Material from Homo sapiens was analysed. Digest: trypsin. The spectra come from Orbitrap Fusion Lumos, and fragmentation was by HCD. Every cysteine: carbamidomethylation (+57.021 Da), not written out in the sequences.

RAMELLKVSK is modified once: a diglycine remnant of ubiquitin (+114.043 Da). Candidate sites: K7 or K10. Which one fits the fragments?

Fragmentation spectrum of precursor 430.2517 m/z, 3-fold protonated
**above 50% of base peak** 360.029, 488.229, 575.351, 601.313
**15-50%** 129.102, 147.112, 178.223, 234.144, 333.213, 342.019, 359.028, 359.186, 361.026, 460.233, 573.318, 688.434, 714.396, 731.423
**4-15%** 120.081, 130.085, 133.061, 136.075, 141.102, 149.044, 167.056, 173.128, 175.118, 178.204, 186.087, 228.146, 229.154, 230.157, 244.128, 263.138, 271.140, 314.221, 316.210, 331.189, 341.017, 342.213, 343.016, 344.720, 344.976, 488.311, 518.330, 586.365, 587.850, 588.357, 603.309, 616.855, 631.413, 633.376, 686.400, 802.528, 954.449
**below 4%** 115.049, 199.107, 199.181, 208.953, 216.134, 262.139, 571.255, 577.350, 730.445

RAMELLK[GG]VSK, with K7 as the site. Ion evidence (y1 at 147.112, y2 at 234.144 and y3 at 333.213) fits K7, not K10.

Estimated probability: 0.99
Interpreted peaks:
129.10,y1-H2O
130.09,y1-NH3
147.11,y1
216.13,y2-H2O
228.15,b2
234.14,y2
314.22,internal K[GG]V-CO
331.19,a3
333.21,y3
342.21,internal K[GG]V
344.72,y5^2+
359.19,b3
460.23,a4
488.23,b4
573.32,a5
575.35,y4
601.31,b5
686.40,a6
688.43,y5
714.40,b6